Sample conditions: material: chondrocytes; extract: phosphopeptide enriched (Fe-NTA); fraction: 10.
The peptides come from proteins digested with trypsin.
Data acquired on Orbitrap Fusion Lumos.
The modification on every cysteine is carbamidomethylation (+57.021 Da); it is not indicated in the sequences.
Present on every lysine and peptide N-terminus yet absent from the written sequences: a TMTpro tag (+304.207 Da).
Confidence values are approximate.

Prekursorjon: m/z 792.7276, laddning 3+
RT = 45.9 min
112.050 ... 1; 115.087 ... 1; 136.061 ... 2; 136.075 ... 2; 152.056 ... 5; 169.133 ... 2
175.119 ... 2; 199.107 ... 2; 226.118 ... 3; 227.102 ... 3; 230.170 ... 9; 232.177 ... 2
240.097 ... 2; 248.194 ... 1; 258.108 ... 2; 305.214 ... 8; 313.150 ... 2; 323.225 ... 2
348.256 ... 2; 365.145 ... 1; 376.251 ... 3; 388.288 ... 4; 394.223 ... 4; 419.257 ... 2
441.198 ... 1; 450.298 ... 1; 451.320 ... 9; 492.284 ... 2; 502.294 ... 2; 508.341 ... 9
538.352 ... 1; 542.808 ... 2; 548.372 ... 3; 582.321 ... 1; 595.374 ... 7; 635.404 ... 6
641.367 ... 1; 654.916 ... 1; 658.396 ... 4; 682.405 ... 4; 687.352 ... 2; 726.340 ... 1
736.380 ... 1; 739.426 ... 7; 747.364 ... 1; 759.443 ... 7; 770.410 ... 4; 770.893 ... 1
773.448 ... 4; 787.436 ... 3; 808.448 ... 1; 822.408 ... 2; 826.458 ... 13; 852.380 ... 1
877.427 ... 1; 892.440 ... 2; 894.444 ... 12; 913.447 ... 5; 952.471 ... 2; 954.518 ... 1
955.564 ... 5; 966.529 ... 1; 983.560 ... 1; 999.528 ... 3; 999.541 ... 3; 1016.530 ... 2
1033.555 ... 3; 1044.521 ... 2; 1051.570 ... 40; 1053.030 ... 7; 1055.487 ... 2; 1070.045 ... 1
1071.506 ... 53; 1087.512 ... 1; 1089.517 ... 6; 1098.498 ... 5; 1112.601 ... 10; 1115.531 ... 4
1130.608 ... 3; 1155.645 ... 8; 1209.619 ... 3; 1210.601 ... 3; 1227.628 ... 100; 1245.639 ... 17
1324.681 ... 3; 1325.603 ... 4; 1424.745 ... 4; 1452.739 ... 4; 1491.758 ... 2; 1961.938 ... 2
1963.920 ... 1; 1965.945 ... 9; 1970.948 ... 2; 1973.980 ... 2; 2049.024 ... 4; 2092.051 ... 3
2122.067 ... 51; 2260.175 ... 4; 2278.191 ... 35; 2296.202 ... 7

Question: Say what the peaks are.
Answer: 451.320 y1, 508.341 y2, 595.374 y3, 682.405 y4, 739.426 y5, 826.458 y6, 954.518 y7, 1051.570 y8, 1491.758 y12, 376.251 b1, 1325.603 b9, 808.448 y6-H2O, 1033.555 y8-H2O, 502.294 b3-H3PO4, 658.396 b4-H3PO4, 787.436 b5-H3PO4, 394.223 b5-H3PO4++, 983.560 b7-H3PO4, 492.284 b7-H3PO4++, 1112.601 b8-H3PO4, 1227.628 b9-H3PO4, 1324.681 b10-H3PO4, 1452.739 b11-H3PO4, 348.256 a1, 313.150 internal-PQS, 441.198 internal-PVED, 305.214 intact tag

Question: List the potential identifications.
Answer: {"AGS[Phospho]REPVEDPQSGSSGK": 0.99}

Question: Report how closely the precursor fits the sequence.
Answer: The error is -0.2 ppm relative to the theoretical m/z of 792.7278.

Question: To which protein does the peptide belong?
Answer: Leucine-rich repeat flightless-interacting protein 1 (Lrrfip1, Q3UZ39), residues 612 to 628.

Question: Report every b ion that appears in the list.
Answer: b1 and b9.

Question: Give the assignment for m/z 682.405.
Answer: The ion y4 gives the peak at m/z 682.405; it corresponds to the last 4 residues (SSGK), charge 1+.